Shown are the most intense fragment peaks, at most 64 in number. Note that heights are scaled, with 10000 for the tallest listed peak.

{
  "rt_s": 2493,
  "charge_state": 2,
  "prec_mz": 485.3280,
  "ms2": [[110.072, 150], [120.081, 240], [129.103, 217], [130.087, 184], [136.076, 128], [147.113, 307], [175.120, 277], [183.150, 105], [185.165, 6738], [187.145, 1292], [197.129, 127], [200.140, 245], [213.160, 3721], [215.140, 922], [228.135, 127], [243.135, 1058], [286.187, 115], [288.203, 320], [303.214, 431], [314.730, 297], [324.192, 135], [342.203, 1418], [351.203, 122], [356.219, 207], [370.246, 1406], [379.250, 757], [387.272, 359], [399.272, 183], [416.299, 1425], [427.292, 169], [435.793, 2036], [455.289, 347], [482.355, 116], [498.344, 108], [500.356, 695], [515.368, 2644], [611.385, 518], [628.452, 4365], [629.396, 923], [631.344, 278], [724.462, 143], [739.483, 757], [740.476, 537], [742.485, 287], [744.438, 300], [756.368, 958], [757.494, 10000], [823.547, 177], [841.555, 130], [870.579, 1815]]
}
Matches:
1. VLELVLRK, probability 0.99
Mods: none
Molecular formula: C45H84N12O11
Intensity explained: 83%
Source protein: Protocadherin alpha-C2 (PCDHAC2, Q9Y5I4)
Protein positions: 206-213
Observed mass: 968.641 Da
Order not shown by the fragments: none
Explained peaks:
y1-H2O: 129.103
y1-NH3: 130.087
y1: 147.113
a2: 185.165
b2: 213.160
int(LE-CO): 215.140
int(LE): 243.135
y2-NH3: 286.187
y2: 303.214
y5 2+: 314.730
b3-H2O: 324.192
b3: 342.203
int(LEL): 356.219
y6-H2O 2+: 370.246
y6 2+: 379.250
y3-NH3: 399.272
y3: 416.299
a4: 427.292
y7 2+: 435.793
b4: 455.289
y4-NH3: 498.344
y4: 515.368
y5: 628.452
y6-H2O: 739.483
y6: 757.494
b7: 823.547
y7: 870.579

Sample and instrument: Biological source: Homo sapiens. enzyme=trypsin. Ion dissociation was performed by HCD.